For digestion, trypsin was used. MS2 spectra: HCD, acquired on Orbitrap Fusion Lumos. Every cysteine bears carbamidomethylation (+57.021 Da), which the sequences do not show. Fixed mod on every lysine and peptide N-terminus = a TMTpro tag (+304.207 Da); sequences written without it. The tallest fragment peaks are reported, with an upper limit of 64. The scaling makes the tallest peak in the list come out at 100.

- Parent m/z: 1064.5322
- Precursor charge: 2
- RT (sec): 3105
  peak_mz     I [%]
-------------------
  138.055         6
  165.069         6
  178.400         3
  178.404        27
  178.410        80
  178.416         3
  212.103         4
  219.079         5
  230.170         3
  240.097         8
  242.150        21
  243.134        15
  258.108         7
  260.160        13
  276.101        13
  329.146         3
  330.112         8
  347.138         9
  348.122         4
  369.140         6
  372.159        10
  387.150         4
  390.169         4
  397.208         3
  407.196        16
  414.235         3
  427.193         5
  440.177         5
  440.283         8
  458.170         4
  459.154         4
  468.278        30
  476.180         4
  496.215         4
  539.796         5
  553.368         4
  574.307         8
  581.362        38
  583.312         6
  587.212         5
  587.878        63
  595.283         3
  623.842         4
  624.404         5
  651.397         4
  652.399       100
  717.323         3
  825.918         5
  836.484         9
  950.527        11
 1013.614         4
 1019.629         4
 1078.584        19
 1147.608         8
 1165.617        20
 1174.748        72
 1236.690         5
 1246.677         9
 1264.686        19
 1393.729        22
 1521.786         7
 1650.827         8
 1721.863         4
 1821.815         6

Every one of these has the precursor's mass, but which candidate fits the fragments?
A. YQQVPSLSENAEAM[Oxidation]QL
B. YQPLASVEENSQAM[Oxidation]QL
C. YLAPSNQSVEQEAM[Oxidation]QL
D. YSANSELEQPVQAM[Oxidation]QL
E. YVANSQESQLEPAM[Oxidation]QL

Choice C (YLAPSNQSVEQEAM[Oxidation]QL).

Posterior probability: 0.99
Assignments: internal AM[Oxidation] 219.079 | internal EQ-H2O 240.097 | y2-H2O 242.150 | y2-NH3 243.134 | internal EQ 258.108 | y2 260.160 | internal M[Oxidation]Q 276.101 | internal QEA 329.146 | internal EAM[Oxidation]-H2O 330.112 | internal AM[Oxidation]Q 347.138 | internal EAM[Oxidation] 348.122 | internal EQE-H2O 369.140 | internal EQE 387.150 | y3-NH3 390.169 | y3 407.196 | y4-CH4SO 414.235 | internal PSNQ 427.193 | a1 440.283 | b1 468.278 | internal QEAM[Oxidation] 476.180 | a2 553.368 | b2 581.362 | a3 624.404 | b3 652.399 | y6-H2O 717.323 | b5 836.484 | b6 950.527 | b7 1078.584 | b8-H2O 1147.608 | b8 1165.617 | a9 1236.690 | b9-H2O 1246.677 | b9 1264.686 | b10 1393.729 | b11 1521.786 | b12 1650.827 | b13 1721.863